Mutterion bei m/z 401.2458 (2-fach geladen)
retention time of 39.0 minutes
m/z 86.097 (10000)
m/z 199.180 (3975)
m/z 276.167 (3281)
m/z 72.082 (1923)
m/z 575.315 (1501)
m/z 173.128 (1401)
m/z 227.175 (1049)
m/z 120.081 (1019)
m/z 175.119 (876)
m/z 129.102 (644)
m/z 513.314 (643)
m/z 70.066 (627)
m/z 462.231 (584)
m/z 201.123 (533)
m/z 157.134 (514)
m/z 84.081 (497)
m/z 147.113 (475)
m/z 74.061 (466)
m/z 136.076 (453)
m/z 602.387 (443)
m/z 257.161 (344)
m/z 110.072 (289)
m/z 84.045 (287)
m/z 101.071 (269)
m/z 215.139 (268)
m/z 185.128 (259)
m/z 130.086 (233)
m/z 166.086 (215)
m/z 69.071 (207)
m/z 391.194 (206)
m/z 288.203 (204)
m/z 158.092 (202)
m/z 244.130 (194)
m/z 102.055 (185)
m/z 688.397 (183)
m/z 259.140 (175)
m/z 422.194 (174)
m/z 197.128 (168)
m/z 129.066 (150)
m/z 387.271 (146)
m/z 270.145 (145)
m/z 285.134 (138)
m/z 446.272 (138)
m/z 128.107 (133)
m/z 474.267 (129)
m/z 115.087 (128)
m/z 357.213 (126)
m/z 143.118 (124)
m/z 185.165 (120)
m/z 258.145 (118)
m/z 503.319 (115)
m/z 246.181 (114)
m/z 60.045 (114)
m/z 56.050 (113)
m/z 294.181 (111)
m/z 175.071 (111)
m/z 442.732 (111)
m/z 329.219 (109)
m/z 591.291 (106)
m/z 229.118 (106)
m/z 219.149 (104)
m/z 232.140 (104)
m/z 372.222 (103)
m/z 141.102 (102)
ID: LIIADTR (prob. 0.99)
Mods: none
Formula: C35H64N10O11
Calculated monoisotopic mass: 800.4756 Da
Precursor error: +1.8 ppm
Explained intensity: 61%
Cleavages seen: 6 of 6
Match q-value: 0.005
Observed mass: 800.477 Da
Annotation: 74.061 is Imm-T, 86.097 is Imm-L/I, 157.134 is int(IA-CO), 158.092 is y1-NH3, 175.119 is y1, 185.128 is int(IA), 199.180 is a2, 227.175 is b2, 259.140 is y2-NH3, 276.167 is y2, 391.194 is y3, 462.231 is y4, 575.315 is y5, 688.397 is y6

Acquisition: The sample derives from Dicentrarchus labrax. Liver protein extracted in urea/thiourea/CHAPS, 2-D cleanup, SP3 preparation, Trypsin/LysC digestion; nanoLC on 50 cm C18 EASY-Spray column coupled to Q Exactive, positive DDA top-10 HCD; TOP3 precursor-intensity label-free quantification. Sample details: material: liver; time: 85 days of feeding. The digesting enzyme was trypsin. Analysis was carried out on Q Exactive.